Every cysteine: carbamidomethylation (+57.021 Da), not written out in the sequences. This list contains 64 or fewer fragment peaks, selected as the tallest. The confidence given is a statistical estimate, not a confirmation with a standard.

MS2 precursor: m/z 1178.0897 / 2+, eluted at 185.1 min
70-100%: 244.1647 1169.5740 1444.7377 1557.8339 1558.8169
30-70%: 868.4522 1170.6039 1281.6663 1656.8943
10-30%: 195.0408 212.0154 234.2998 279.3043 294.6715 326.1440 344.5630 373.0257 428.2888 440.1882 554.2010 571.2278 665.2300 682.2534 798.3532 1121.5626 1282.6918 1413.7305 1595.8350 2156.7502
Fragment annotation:
ion	m/z
y2 +PK	244.1647
y4 +LA	428.2888
y8	868.4522
y12	1281.6663
y13 +Y	1444.7377
y14 +L	1557.8339
y15 +V	1656.8943
b3 +NPN	326.1440
b4 +N	440.1882
b5 +M	571.2278
b7 +QV	798.3532
b5-NH3	554.2010
b6-NH3	682.2534
precursor-NH3²⁺	1169.5740
Candidates:
#1 NPNNMQVLYTALQHSSELAPK (confidence 99%)
Theoretical neutral mass: 2354.1689 Da
Mass error: -1.7 ppm
Protein's organism: Homo sapiens

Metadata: Sample organism: Homo sapiens. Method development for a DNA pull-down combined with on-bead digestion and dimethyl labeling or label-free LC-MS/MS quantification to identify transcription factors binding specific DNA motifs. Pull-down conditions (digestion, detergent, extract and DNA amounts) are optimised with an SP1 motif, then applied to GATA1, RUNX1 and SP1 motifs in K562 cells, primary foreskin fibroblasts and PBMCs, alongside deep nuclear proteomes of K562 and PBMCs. Digestion protease: trypsin. Fragmented by HCD.